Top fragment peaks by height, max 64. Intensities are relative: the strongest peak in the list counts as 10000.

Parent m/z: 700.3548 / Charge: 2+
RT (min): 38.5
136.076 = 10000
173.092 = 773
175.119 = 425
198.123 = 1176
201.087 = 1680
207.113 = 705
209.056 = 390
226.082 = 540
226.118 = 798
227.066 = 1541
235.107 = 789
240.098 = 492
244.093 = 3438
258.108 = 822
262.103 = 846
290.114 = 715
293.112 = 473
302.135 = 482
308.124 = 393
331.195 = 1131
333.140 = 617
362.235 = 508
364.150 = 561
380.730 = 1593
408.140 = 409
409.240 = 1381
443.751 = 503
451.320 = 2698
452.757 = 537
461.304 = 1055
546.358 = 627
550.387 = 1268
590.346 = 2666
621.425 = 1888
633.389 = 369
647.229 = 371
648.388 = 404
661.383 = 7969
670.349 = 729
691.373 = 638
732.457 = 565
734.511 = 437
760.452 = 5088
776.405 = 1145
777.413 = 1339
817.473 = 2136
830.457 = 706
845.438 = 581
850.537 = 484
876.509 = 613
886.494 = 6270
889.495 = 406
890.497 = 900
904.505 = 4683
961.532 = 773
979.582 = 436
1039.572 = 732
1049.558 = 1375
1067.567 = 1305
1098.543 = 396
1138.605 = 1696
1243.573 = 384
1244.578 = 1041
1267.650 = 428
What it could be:
* [TMTpro]-GVEAVGSYAEN, firm, 99%
Error: -0.1 ppm | Bonds covered: 10 of 10 | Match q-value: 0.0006 | Species: Mus musculus | Stretches of unproven order: none
Marked peaks:
m/z 136.076: Imm-Y
m/z 661.383: b4+
m/z 886.494: b7-H2O+
m/z 760.452: b5+
m/z 904.505: b7+
m/z 244.093: y2-H2O+
m/z 590.346: b3+
m/z 817.473: b6+
m/z 1138.605: b9+
m/z 201.087: int EA
m/z 1049.558: b8-H2O+
m/z 1067.567: b8+
m/z 461.304: b2+
m/z 262.103: y2+
m/z 235.107: int YA
m/z 173.092: int EA-CO
m/z 1039.572: a8+
m/z 290.114: int GSY-H2O
m/z 207.113: int YA-CO
m/z 333.140: y3+
m/z 876.509: a7+
m/z 732.457: a5+
m/z 364.150: int YAE
m/z 362.235: b1+
m/z 1267.650: b10+
m/z 308.124: int GSY
m/z 633.389: a4+

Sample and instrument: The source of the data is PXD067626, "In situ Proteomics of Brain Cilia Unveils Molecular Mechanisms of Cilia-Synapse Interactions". The sample derives from Mus musculus. The sample: extract: streptavidin-enriched biotinylated proteins; fraction: fraction 2. Digestion enzyme: trypsin. Frag. method: HCD.